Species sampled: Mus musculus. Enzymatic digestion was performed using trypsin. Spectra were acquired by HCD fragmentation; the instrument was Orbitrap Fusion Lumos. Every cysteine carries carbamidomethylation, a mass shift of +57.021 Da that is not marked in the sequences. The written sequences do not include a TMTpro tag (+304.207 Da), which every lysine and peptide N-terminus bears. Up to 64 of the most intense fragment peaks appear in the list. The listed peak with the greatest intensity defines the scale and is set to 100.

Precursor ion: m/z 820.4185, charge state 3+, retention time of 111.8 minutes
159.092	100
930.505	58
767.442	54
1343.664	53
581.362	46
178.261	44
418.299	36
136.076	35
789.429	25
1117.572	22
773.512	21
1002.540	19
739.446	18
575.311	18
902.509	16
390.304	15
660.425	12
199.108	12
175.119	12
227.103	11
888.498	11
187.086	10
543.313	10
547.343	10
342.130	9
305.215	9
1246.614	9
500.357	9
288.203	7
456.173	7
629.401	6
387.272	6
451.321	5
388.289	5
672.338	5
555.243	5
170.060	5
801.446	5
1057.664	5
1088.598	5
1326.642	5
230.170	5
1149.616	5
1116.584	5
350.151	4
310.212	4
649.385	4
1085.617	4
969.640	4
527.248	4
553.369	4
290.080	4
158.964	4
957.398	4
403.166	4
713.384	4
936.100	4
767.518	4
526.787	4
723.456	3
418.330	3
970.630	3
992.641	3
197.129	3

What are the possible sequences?
IYWYWPEDNVCELVIR
ID confidence: 99%

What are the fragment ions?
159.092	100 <Imm-W>
930.505	58 <b4+>
767.442	54 <b3+>
1343.664	53 <y11+>
581.362	46 <b2+>
178.261	44 <unknown>
418.299	36 <b1+>
136.076	35 <Imm-Y>
789.429	25 <y6+>
1117.572	22 <y9+>
773.512	21 <unknown>
1002.540	19 <y8+>
739.446	18 <a3+>
575.311	18 <unknown>
902.509	16 <a4+>
390.304	15 <a1+>
660.425	12 <unknown>
199.108	12 <internal PE-CO>
175.119	12 <y1+>
227.103	11 <internal PE>
888.498	11 <y7+>
187.086	10 <unknown>
543.313	10 <unknown>
547.343	10 <unknown>
342.130	9 <internal PED>
305.215	9 <tag ion>
1246.614	9 <y10+>
500.357	9 <y4+>
288.203	7 <y2+>
456.173	7 <internal PEDN>
629.401	6 <y5+>
387.272	6 <y3+>
451.321	5 <unknown>
388.289	5 <unknown>
672.338	5 <y11++>
555.243	5 <internal PEDNV>
170.060	5 <unknown>
801.446	5 <unknown>
1057.664	5 <unknown>
1088.598	5 <unknown>
1326.642	5 <y11-NH3+>
230.170	5 <unknown>
1149.616	5 <unknown>
1116.584	5 <b5+>
350.151	4 <internal YW>
310.212	4 <unknown>
649.385	4 <unknown>
1085.617	4 <unknown>
969.640	4 <unknown>
527.248	4 <unknown>
553.369	4 <a2+>
290.080	4 <internal CE>
158.964	4 <unknown>
957.398	4 <unknown>
403.166	4 <internal CEL>
713.384	4 <unknown>
936.100	4 <unknown>
767.518	4 <unknown>
526.787	4 <unknown>
723.456	3 <unknown>
418.330	3 <unknown>
970.630	3 <unknown>
992.641	3 <unknown>
197.129	3 <unknown>

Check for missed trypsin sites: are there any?
Missed sites: 0.